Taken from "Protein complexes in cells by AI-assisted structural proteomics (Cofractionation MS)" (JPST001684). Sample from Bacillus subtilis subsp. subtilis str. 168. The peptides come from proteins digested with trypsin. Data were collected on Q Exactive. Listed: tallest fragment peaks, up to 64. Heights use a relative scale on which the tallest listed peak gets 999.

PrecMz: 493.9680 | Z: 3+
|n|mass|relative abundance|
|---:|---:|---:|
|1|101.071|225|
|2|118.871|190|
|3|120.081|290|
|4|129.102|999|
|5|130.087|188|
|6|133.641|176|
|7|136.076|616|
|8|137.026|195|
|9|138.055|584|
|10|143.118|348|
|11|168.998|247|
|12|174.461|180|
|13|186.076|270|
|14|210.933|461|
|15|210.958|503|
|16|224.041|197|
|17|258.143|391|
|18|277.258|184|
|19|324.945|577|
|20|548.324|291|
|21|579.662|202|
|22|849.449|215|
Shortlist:
1) ETKGVEIKLPLPR (prob. 0.60)
Observed mass: 1478.882 Da
Peaks accounted for:
* 258.143 = b5^2
* 548.324 = b10^2